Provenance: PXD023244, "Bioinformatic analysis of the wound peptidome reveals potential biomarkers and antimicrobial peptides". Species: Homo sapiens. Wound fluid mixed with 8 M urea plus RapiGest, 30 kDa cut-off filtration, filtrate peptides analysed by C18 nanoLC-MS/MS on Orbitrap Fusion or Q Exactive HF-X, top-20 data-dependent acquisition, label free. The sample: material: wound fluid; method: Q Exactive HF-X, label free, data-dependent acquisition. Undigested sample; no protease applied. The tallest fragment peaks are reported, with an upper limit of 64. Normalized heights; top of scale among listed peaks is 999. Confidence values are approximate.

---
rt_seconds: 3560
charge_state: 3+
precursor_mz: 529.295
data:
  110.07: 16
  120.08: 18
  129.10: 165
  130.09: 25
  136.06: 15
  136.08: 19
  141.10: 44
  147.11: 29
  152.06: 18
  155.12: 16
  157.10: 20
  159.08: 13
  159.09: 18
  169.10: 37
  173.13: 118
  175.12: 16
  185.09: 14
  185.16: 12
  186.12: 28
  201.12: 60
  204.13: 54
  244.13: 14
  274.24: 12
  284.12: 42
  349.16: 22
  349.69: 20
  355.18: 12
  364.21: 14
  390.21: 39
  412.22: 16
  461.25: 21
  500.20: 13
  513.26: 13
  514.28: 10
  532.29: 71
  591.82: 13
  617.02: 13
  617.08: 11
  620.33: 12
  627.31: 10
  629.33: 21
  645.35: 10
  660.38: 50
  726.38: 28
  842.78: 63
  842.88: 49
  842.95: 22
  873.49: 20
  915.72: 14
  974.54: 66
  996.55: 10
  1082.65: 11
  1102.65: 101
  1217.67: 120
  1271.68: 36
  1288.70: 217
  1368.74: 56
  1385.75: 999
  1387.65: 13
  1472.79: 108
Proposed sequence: LSPADKTNVKAAWGK
Reliability: 99%
Mods: none
Theoretical neutral mass: 1584.8624 Da
Share of listed intensity explained: 81%
Bond coverage: 13 of 14
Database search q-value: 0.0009
Protein: Hemoglobin subunit alpha (HBA1, P69905)
Location: 3-17
Taxon: Homo sapiens
Measured neutral mass: 1584.863 Da
Assigned peaks: 147.11 y1, 204.13 y2, 390.21 y3, 461.25 y4, 532.29 y5, 660.38 y6, 873.49 y8, 974.54 y9, 1102.65 y10, 1217.67 y11, 1288.70 y12, 1385.75 y13, 1472.79 y14, 201.12 b2, 129.10 y1-H2O, 130.09 y1-NH3, 186.12 y2-H2O, 1271.68 y12-NH3, 173.13 a2, 141.10 PA-CO internal, 157.10 SP-CO internal, 169.10 PA internal, 185.09 SP internal, 244.13 DK internal, 284.12 PAD internal, 412.22 PADK internal, 513.26 PADKT internal, 627.31 PADKTN internal, 159.09 imm. W